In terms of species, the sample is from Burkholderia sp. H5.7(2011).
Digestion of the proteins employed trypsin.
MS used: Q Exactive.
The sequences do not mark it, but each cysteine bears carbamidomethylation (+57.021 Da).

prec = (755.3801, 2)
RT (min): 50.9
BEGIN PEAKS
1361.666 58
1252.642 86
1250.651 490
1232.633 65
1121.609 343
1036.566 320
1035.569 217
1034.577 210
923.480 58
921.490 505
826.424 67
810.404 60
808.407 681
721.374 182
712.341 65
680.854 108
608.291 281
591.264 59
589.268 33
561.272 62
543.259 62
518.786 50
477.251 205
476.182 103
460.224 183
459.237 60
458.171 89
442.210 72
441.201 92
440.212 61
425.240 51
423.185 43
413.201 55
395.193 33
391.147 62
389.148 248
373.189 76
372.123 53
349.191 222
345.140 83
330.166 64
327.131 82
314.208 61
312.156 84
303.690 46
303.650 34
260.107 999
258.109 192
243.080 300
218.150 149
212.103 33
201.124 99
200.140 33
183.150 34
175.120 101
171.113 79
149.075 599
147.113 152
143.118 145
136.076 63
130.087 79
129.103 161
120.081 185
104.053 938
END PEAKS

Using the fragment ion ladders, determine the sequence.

With m/z 755.3801 and charge 2+, the precursor has a neutral mass of 1508.746 Da.

y ladder as read from the C-terminus, with water plus a proton (19.018) as the base:
y1 147.113: +128.095 = K
y2 218.150: +71.037 = A
y3 349.191: +131.041 = M
y4 477.251: +128.060 = Q
y5 608.291: +131.040 = M
y6 721.374: +113.083 = L/I
y7 808.407: +87.033 = S
y8 921.490: +113.083 = L/I
y9 1034.577: +113.087 = L/I
y10 1121.609: +87.032 = S
y11 1250.651: +129.042 = E
Delta mass, final y ion to intact peptide (MH+): 259.10 = possibly C(+57.02) + V, or M + Q

b-ion series, N-terminus onward, starting at 1.007 (a proton):
b2 260.107: +259.100 = possibly C(+57.02) + V, or M + Q
b3 389.148: +129.041 = E
b4 476.182: +87.034 = S
b5 589.268: +113.086 = L/I

Combined: [gap 259.100]ESLLSLMQMAK. These steps give only the mass of each gap. I and L are not distinguished.

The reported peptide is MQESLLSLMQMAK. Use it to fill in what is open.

259.100 = MQ (calculated 259.099)
Calculated mass 1508.740 Da; observed 1508.746 Da.

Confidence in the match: 99%
Peak annotations: 147.113 (y1); 218.150 (y2); 349.191 (y3); 477.251 (y4); 608.291 (y5); 721.374 (y6); 808.407 (y7); 921.490 (y8); 1034.577 (y9); 1121.609 (y10); 1250.651 (y11); 260.107 (b2); 389.148 (b3); 476.182 (b4); 589.268 (b5); 129.103 (y1-H2O); 130.087 (y1-NH3); 200.140 (y2-H2O); 201.124 (y2-NH3); 459.237 (y4-H2O); 460.224 (y4-NH3); 591.264 (y5-NH3); 1232.633 (y11-H2O); 680.854 (y12-H2O++); 243.080 (b2-NH3); 372.123 (b3-NH3); 458.171 (b4-H2O); 561.272 (a5); 258.109 (int QE); 312.156 (int ESL-H2O); 314.208 (int SLL); 327.131 (int QES-H2O); 330.166 (int ESL); 345.140 (int QES); 373.189 (int LMQ); 391.147 (int MQM); 104.053 (immonium M)